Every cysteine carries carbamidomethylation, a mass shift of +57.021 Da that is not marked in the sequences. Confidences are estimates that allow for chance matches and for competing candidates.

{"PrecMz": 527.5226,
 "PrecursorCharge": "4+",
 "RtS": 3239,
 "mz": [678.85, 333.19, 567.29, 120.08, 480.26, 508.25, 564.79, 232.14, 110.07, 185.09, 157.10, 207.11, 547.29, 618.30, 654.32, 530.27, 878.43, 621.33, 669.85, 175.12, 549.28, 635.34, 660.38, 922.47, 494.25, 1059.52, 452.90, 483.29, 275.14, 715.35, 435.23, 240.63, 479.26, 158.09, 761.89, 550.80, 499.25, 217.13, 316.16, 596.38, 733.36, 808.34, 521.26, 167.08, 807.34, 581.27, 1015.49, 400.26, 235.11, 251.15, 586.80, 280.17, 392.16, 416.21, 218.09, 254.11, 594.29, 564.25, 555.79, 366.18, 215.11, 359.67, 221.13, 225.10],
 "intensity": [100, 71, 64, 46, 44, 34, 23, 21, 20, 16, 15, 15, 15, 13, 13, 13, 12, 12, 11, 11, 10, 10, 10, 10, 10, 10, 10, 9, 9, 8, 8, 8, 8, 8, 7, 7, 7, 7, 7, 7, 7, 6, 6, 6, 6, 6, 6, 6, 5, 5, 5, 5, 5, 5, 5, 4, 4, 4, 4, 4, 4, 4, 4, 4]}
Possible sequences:
1. SPIHSQLDHLLDPSSFTGR | 0.99
Modifications: none
Calculated mass: 2106.0494 Da
Share of listed intensity explained: 76%
Backbone bonds with an ion: 13 of 18
Observed mass: 2106.061 Da
Peptide ends: one end was not made by the enzyme
Fragment assignments: immonium H (110.07); immonium F (120.08); a2+ (157.10); y1-NH3+ (158.09); b2-H2O+ (167.08); y1+ (175.12); b2+ (185.09); internal SF-CO (207.11); y2-NH3+ (215.11); internal HS (225.10); y2+ (232.14); internal SF (235.11); y4++ (240.63); internal IH (251.15); y5-H2O++ (275.14); b3-H2O+ (280.17); y3-NH3+ (316.16); y3+ (333.19); internal LDH (366.18); b4+ (435.23); b12+++ (452.90); internal LDHL (479.26); y4+ (480.26); b9++ (508.25); y5-H2O+ (549.28); b10-H2O++ (555.79); b10++ (564.79); y5+ (567.29); b11++ (621.33); y6+ (654.32); b12-H2O++ (669.85); b12++ (678.85); y7-H2O+ (733.36); b14-H2O++ (761.89); b8+ (878.43); b9+ (1015.49)

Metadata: The sample comes from Homo sapiens. Protease used: trypsin. MS2 spectra: HCD, acquired on Q Exactive.